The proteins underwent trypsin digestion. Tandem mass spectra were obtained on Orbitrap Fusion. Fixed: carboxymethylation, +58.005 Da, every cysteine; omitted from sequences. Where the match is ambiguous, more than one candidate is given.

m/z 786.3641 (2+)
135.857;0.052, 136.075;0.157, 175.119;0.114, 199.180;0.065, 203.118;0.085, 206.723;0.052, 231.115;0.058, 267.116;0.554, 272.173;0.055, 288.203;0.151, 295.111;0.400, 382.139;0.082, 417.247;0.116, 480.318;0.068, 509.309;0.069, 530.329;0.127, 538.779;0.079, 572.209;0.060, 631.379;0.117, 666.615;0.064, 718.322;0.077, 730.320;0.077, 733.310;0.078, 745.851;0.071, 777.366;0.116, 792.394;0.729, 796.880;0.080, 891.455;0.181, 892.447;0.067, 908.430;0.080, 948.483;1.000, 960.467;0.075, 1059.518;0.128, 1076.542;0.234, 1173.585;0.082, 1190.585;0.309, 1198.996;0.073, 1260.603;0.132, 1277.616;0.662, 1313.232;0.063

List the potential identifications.
* M[+15.9949]FSNQGVCTLEIR 0.99

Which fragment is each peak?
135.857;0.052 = ?, 136.075;0.157 = ?, 175.119;0.114 = y1, 199.180;0.065 = ?, 203.118;0.085 = ?, 206.723;0.052 = ?, 231.115;0.058 = b2-CH4SO, 267.116;0.554 = a2, 272.173;0.055 = ?, 288.203;0.151 = y2, 295.111;0.400 = b2, 382.139;0.082 = b3, 417.247;0.116 = y3, 480.318;0.068 = ?, 509.309;0.069 = ?, 530.329;0.127 = y4, 538.779;0.079 = y9 2+, 572.209;0.060 = ?, 631.379;0.117 = y5, 666.615;0.064 = ?, 718.322;0.077 = ?, 730.320;0.077 = ?, 733.310;0.078 = ?, 745.851;0.071 = ?, 777.366;0.116 = prec-H2O 2+, 792.394;0.729 = y6, 796.880;0.080 = ?, 891.455;0.181 = y7, 892.447;0.067 = ?, 908.430;0.080 = ?, 948.483;1.000 = y8, 960.467;0.075 = ?, 1059.518;0.128 = y9-NH3, 1076.542;0.234 = y9, 1173.585;0.082 = ?, 1190.585;0.309 = y10, 1198.996;0.073 = ?, 1260.603;0.132 = ?, 1277.616;0.662 = y11, 1313.232;0.063 = ?

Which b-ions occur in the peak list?
b2 and b3.

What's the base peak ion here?
m/z 948.483 corresponds to y8, i.e. the last 8 residues (GVCTLEIR), charge 1+.

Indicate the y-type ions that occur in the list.
y1, y2, y3, y4, y5, y6, y7, y8, y9, y10 and y11.